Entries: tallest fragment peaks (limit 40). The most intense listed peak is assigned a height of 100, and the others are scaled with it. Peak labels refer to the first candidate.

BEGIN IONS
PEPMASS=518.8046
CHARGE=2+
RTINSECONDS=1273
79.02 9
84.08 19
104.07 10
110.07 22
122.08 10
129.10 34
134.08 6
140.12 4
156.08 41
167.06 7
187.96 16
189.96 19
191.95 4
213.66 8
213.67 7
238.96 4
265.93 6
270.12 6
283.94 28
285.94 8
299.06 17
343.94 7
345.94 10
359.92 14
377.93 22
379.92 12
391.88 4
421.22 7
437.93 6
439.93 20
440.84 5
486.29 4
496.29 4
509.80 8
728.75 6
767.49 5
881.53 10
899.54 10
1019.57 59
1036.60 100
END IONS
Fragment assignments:
y1	156.08
y2	270.12
b7	767.49
b8	881.53
parent-18(2+)	509.80
parent	1036.60
imm K-17	84.08
imm H	110.07
Candidate sequences:
1. KIRSPGKNH 90%
Mass error: +0.9 ppm; Intensity explained: 35%; Bond coverage: 2 of 8; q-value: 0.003; Protein: FMR1-interacting protein NUFIP1 (NUFIP1, Q9UHK0); Protein positions: 289-297; Taxon: Homo sapiens

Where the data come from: The study's record names Homo sapiens and Human immunodeficiency virus 1. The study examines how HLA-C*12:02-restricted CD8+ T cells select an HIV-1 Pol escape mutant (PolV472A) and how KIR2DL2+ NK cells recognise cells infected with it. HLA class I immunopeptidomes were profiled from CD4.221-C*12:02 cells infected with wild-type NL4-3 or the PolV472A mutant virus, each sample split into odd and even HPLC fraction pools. Conditions of this sample: strain: CD4.221-C*12:02; material: B lymphoblastoid cells; treatment: HIV-1 NL4-3 infection; genotype: virus wild type; time: 3 days post infection; extract: HLA class I peptides (W6/32 immunoprecipitation); fraction: odd fraction pool. Measurement was carried out with no protease digestion. Acquisition was done on Q Exactive HF.